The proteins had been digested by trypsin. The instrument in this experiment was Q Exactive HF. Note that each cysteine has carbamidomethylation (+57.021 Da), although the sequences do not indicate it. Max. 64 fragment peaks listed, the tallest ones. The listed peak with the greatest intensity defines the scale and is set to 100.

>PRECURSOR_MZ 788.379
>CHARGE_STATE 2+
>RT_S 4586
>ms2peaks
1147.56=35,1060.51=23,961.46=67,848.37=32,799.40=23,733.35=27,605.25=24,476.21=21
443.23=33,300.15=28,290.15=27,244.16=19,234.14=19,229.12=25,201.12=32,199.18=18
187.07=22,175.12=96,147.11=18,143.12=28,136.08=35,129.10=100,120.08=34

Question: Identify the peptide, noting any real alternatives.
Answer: DALESVLDKEGEDR
Match probability: 0.99

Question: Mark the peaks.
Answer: 175.12 is y1; 961.46 is y8; 1147.56 is y10; 201.12 is int LD-CO; 848.37 is y7; 300.15 is b3; 733.35 is y6; 290.15 is y2; 229.12 is int LD; 605.25 is y5; 187.07 is b2; 476.21 is y4

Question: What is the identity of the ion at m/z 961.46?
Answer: The peak at m/z 961.46 comes from y8, that is, the last 8 residues (LDKEGEDR), charge 1+.

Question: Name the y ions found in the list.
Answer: y1, y2, y4, y5, y6, y7, y8 and y10.

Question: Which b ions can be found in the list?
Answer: b2 and b3.